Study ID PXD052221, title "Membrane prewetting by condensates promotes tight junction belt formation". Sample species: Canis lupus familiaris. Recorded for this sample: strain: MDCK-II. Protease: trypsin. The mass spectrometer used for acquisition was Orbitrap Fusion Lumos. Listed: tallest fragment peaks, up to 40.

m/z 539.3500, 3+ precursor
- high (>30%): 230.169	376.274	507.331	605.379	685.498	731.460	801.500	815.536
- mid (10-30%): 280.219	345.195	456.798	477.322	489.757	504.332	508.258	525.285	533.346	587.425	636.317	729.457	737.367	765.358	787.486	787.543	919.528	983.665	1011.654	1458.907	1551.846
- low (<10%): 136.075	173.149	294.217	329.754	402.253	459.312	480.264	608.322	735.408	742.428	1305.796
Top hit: (+229.16)-K(+229.16)VEPVTQK(+229.16)
Chance of being right: 0.99
Elemental formula: C65[13C]12H133N14[15N]3O19; Calculated monoisotopic mass: 1615.0277 Da; Matched intensity: 46%; Bond coverage: 6 of 7; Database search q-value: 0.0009; From protein: Protein 4.1 (EPB41L2, A0A8C0Q4T3); Location: 880-887; Protein's organism: Canis lupus; Order not fixed by the main ion series: V2-E3
Ions assigned:
230.17	whole tag
294.22	b1++
376.27	y1+
456.80	b4++
504.33	y2+
533.35	parent-H2O+++
587.43	b1+
605.38	y3+
787.54	a3+
801.50	y5+
815.54	b3+
983.67	a5+
1011.65	b5+